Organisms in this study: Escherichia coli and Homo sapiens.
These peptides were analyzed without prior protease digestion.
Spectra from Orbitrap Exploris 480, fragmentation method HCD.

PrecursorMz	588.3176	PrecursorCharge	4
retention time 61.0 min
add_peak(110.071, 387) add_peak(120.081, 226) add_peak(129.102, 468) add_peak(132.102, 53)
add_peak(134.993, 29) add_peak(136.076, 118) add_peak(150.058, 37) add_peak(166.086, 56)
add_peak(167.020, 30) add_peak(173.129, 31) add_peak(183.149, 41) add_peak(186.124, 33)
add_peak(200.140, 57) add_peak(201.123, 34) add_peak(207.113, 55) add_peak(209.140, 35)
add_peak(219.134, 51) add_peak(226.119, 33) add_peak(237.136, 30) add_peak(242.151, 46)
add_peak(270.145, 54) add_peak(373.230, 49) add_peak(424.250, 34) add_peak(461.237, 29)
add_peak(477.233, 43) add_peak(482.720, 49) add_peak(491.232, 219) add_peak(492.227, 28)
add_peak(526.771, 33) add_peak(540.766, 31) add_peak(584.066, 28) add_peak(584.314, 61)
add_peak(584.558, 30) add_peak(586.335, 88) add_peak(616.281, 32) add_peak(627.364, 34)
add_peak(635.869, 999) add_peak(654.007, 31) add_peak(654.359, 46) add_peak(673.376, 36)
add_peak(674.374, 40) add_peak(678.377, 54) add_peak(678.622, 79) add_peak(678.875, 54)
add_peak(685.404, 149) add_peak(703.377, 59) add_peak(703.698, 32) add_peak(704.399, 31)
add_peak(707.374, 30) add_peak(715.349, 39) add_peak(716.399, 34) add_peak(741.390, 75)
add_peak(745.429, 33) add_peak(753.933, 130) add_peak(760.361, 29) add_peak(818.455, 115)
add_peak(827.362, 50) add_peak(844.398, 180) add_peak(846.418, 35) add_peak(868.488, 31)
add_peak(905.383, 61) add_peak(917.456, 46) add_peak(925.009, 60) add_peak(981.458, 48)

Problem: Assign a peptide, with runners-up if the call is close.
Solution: KNMQNVEHVPLSLDRAMRLV
ID confidence: 0.99

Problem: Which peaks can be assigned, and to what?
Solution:
635.869  y11^2+
110.071  imm. H
491.232  b8^2+
844.398  b7
685.404  y12^2+
753.933  y13^2+
818.455  y14^2+
741.390  y19^3+
584.314  precursor-NH3^4+ isotope
925.009  y16^2+
703.377  y18^3+
482.720  b8-NH3^2+
373.230  y6^2+
981.458  b8
209.140  int HV-CO
424.250  y11^3+
201.123  int LS
226.119  b2-NH3
173.129  int LS-CO
540.766  b9^2+
237.136  int HV
707.374  b18^3+
584.066  precursor-NH3^4+

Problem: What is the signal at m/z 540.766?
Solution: Assignment for m/z 540.766: b9^2+, i.e. the first 9 residues (KNMQNVEHV), charge 2+.

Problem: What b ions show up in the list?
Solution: b7, b8, b9 and b18.

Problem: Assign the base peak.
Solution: At m/z 635.869 the ion is y11^2+, which denotes the last 11 residues (PLSLDRAMRLV), charge 2+.

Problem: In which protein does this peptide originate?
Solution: Proteasome subunit beta type-1 (PSMB1, P20618, Homo sapiens), residues 184 to 203.